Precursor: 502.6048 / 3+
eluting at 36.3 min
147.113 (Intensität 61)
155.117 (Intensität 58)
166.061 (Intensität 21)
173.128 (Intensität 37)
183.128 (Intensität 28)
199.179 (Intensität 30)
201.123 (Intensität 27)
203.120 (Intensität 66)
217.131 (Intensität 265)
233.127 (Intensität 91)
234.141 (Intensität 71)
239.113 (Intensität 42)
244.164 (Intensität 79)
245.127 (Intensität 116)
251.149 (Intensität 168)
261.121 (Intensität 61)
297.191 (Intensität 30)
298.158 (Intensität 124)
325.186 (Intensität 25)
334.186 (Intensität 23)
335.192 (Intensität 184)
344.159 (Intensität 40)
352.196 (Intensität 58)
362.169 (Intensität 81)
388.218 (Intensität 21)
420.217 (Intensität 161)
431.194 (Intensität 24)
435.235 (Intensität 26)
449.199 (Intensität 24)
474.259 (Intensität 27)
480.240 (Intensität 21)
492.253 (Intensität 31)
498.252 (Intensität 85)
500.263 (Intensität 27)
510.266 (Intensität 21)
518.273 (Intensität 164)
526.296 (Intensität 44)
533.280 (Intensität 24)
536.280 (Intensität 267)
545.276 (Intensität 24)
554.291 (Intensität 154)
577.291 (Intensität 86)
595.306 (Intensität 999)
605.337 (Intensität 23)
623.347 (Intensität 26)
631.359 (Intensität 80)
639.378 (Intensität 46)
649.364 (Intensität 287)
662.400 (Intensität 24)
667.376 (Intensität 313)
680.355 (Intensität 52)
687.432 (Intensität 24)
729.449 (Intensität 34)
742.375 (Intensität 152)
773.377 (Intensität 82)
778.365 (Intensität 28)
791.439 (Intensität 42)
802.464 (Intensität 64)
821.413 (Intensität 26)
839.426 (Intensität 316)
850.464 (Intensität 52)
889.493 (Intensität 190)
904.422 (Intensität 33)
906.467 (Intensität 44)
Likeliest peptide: LHTTTLPFPYTSK (high)
Modifications: none
Molecular formula: C71H108N16O20
Error: -0.0 ppm
Bonds covered: 10 of 12
Neutral mass: 1504.793 Da
Order not fixed by the main ion series: L1-H2
Marked peaks: 147.113 y1; 217.131 internal PF-CO; 233.127 internal PY-CO; 234.141 y2; 239.113 internal HT; 245.127 internal PF; 251.149 b2; 261.121 internal PY; 298.158 y5(2+); 325.186 b6-H2O(2+); 335.192 y3; 344.159 internal PYT-H2O; 352.196 b3; 362.169 internal PYT; 420.217 y7(2+); 435.235 b4-H2O; 449.199 internal PYTS; 480.240 y4-H2O; 498.252 y4; 518.273 y9-H2O(2+); 526.296 a5; 536.280 b5-H2O; 554.291 b5; 577.291 y5-H2O; 595.306 y5; 639.378 a6; 649.364 b6-H2O; 667.376 b6; 680.355 b12(2+); 742.375 y6; 821.413 y7-H2O; 839.426 y7

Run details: Sample: Arabidopsis thaliana. Digestion protease: trypsin. Run on Q Exactive.